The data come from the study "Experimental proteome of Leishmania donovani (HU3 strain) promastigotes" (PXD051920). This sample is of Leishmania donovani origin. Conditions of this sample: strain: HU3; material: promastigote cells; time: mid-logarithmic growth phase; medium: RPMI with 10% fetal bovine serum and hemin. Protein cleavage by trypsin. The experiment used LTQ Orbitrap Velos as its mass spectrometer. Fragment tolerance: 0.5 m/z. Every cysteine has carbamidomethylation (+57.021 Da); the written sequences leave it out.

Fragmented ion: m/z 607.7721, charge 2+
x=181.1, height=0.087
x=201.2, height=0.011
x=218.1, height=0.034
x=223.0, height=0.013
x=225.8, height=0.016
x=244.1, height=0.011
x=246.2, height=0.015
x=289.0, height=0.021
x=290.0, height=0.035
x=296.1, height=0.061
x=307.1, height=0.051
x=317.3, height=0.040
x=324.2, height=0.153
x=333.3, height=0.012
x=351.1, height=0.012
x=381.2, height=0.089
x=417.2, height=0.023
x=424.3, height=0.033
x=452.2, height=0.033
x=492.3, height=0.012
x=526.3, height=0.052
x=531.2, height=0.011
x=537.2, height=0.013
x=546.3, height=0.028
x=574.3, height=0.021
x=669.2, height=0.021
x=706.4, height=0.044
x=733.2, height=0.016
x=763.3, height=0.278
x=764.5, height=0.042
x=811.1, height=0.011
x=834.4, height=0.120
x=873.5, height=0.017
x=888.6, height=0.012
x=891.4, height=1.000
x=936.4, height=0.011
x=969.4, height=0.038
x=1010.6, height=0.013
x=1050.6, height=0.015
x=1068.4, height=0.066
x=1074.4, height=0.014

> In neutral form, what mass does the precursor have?
The expression (m/z − 1.00728) × 2 evaluates to 1213.530 Da.

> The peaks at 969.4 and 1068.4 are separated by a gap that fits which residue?
The spacing comes out at 99.0. That corresponds to valine (V), residue mass 99.1.

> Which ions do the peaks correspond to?
317.3: y3, 546.3: y5, 706.4: y6, 763.3: y7, 834.4: y8, 891.4: y9, 526.3: y10++, 324.2: b2, 381.2: b3, 452.2: b4, 669.2: b6, 969.4: b9, 1068.4: b10, 307.1: b2-NH3, 296.1: a2, 424.3: a4, 764.5: y7 isotope

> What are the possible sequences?
YCGAGCTQAVK
Estimated confidence: firm

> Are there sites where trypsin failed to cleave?
None were missed.